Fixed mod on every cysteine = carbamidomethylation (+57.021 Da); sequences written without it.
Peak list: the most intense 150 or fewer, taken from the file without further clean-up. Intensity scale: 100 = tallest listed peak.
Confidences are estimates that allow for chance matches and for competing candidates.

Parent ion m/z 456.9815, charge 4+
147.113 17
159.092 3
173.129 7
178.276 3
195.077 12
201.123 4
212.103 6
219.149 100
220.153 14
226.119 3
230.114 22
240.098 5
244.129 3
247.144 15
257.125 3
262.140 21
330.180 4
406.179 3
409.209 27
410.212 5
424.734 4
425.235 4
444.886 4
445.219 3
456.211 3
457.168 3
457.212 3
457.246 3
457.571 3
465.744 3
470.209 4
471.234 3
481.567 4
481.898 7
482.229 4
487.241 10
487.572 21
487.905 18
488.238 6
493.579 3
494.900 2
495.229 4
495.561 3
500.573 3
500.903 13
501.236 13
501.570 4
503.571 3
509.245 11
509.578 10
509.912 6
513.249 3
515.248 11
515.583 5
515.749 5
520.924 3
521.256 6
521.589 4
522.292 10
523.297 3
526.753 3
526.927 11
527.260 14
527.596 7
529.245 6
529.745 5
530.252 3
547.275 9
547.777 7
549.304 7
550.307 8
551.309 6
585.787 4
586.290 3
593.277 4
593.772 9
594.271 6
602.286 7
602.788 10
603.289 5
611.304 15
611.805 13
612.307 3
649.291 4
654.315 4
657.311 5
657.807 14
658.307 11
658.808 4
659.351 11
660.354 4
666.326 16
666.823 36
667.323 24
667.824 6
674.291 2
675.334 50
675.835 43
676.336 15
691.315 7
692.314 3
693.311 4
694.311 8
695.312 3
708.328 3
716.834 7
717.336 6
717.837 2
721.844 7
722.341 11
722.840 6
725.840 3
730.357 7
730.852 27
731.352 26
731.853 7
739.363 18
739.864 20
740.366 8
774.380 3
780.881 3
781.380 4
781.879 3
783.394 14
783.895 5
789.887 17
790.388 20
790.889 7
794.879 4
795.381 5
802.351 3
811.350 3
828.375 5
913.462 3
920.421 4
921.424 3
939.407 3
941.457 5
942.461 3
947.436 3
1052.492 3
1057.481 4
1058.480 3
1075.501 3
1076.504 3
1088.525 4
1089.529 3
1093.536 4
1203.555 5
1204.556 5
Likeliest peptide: FVTQQQYRDHLFDK - 99%
Formula: C83H121N23O24 | Mass error: +0.8 ppm | Backbone bonds with an ion: 12 of 13 | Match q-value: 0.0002 | Species: Homo sapiens | Precursor neutral mass: 1823.897 Da
Ion assignments: 147.113 y1 | 173.129 internal VT-CO | 201.123 internal VT | 212.103 internal TQ-H2O | 219.149 a2 | 220.153 a2 M+1 | 230.114 internal TQ | 244.129 y2-H2O | 247.144 b2 | 257.125 internal QQ | 262.140 y2 | 330.180 y5++ | 409.209 y3 | 410.212 y3 M+1 | 465.744 y7++ | 513.249 internal DHLF | 522.292 y4 | 523.297 y4 M+1 | 526.927 y12+++ | 527.260 y12+++ M+1 | 527.596 y12+++ M+2 | 547.275 y8++ | 547.777 y8++ M+1 | 602.788 y9-NH3++ | 603.289 y9-NH3++ M+1 | 611.304 y9++ | 611.805 y9++ M+1 | 612.307 y9++ M+2 | 659.351 y5 | 660.354 y5 M+1 | 666.326 y10-H2O++ | 666.823 y10-NH3++ | 667.323 y10-NH3++ M+1 | 667.824 y10-NH3++ M+2 | 675.334 y10++ | 675.835 y10++ M+1 | 676.336 y10++ M+2 | 730.357 y11-H2O++ | 730.852 y11-NH3++ | 731.352 y11-NH3++ M+1 | 731.853 y11-NH3++ M+2 | 739.363 y11++ | 739.864 y11++ M+1 | 740.366 y11++ M+2 | 774.380 y6 | 780.881 y12-H2O++ | 781.380 y12-NH3++ | 781.879 y12-NH3++ M+1 | 789.887 y12++ | 790.388 y12++ M+1 | 790.889 y12++ M+2 | 1093.536 y8

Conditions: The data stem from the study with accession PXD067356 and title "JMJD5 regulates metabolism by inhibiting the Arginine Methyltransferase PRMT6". The study's record names Homo sapiens and Mus musculus. Digestion protease: trypsin. Fragmentation: HCD; instrument: Orbitrap Fusion Lumos.